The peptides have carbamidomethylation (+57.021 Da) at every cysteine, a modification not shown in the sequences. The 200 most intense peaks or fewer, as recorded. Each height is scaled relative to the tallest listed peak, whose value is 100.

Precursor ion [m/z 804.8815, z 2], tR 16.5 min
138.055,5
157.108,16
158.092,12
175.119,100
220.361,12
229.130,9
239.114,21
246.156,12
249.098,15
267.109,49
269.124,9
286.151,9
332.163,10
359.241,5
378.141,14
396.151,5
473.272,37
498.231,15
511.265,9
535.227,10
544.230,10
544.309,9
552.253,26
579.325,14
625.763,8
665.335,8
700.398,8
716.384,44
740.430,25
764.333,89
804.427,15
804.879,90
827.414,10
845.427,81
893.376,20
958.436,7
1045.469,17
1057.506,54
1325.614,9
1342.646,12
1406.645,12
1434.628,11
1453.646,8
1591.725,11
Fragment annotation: 175.119 y1 +R, 246.156 y2 +A, 359.241 y3 +I, 579.325 y5 +GY, 716.384 y6 +H, 845.427 y7 +E, 1057.506 y9 +PD, 1342.646 y11 +ER, 267.109 b2 +HE, 396.151 b3 +E, 552.253 b4 +R, 764.333 b6 +PD, 893.376 b7 +E, 544.230 b9^2+ +HG, 625.763 b10^2+ +Y, 1434.628 b12 +IA, 157.108 y1-H2O, 158.092 y1-NH3, 229.130 y2-NH3, 827.414 y7-H2O, 1325.614 y11-NH3, 249.098 b2-H2O, 378.141 b3-H2O, 535.227 b4-NH3, 239.114 a2, 1406.645 a12, 804.879 p^2+, 286.151 int(ER), 498.231 int(ERPD)
Proposed peptide: HEERPDEHGYIAR - 0.99
PTMs: none; Chemical formula: C68H101N23O23; Monoisotopic mass: 1607.7441 Da; Precursor error: +2.7 ppm; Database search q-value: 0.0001; Protein's organism: Equus caballus; Residues the ladder does not order: H1-E2, P5-D6
Looks chimeric with: RPGAEPGHEGSTGHSYNQYSQR/3 at m/z 805.70, with 511.265 b5, 665.335 b7, 958.436 y7, 1045.469 y8

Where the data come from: The sample was obtained from Equus caballus. Sample details: material: synovial fluid; health: healthy; collection: post mortem, abattoir; extract: ProteoMiner low-abundance protein enrichment, on-bead tryptic digest. The protease here was trypsin. MS instrument: Q Exactive.